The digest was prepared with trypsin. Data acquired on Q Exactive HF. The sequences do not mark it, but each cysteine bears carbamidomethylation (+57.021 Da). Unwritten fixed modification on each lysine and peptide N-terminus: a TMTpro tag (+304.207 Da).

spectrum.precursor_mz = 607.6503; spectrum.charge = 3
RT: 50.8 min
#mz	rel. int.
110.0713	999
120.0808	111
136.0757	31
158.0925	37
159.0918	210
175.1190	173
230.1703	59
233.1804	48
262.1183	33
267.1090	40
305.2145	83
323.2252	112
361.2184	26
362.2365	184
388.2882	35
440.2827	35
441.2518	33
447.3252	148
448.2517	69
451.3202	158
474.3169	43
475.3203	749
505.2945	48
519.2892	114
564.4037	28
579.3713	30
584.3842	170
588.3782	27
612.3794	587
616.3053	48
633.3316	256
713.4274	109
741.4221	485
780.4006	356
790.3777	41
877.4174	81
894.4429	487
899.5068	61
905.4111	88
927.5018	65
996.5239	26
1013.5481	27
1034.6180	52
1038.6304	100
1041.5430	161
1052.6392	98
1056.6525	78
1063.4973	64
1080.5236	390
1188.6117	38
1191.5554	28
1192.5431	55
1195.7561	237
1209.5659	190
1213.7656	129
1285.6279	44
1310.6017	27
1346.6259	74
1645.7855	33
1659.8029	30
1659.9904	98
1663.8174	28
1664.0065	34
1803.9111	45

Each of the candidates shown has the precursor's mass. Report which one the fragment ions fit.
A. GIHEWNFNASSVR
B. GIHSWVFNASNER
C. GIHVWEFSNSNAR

Selected: A, GIHEWNFNASSVR. Ion types: b and y; matched: 17 for A, 6 for B and 6 for C.

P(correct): 0.99
Peaks accounted for: 110.0713 [immonium H]; 120.0808 [immonium F]; 158.0925 [y1-NH3]; 159.0918 [immonium W]; 175.1190 [y1]; 262.1183 [int(NF)]; 267.1090 [int(HE)]; 305.2145 [cleaved tag]; 361.2184 [y3]; 362.2365 [b1]; 447.3252 [a2]; 448.2517 [y4]; 475.3203 [b2]; 519.2892 [y5]; 584.3842 [a3]; 612.3794 [b3]; 616.3053 [y6-NH3]; 633.3316 [y6]; 713.4274 [a4]; 741.4221 [b4]; 780.4006 [y7]; 877.4174 [y8-NH3]; 894.4429 [y8]; 899.5068 [a5]; 927.5018 [b5]; 1013.5481 [a6]; 1041.5430 [b6]; 1063.4973 [y9-NH3]; 1080.5236 [y9]; 1188.6117 [b7]; 1191.5554 [y10-H2O]; 1192.5431 [y10-NH3]; 1209.5659 [y10]; 1285.6279 [b8-NH3]; 1346.6259 [y11]